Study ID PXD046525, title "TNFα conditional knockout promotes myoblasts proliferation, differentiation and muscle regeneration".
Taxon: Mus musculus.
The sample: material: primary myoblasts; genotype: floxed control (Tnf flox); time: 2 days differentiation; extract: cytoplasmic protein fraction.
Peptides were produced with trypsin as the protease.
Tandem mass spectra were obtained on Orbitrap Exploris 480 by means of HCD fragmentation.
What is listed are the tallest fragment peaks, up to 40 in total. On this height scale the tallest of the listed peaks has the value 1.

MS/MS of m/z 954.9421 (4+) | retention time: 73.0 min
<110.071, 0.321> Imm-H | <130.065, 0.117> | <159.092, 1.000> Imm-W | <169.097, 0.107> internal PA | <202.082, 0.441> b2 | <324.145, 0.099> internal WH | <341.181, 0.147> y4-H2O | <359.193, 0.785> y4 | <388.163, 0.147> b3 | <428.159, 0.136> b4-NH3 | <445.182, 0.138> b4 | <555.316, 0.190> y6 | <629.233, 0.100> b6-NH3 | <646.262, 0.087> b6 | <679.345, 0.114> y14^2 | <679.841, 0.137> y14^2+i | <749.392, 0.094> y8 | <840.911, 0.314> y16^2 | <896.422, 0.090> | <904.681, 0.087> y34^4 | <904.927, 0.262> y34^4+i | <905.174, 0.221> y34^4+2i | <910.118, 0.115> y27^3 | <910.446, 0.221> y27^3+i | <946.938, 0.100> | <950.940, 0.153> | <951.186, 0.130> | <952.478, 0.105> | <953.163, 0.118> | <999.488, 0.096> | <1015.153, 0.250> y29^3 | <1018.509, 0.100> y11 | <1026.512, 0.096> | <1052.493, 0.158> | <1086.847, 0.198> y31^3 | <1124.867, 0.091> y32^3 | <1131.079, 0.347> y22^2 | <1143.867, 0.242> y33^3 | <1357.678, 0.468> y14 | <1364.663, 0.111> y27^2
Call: SNWGNSQWEGSDAHPILAADWHPELGPDGHPVPATA (90%)
PTMs: none | Elemental formula: C170H238N48O54 | Explained intensity: 86% | Bond coverage: 14 of 35 | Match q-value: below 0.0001 | Species: Mus musculus | Measured neutral mass: 3815.739 Da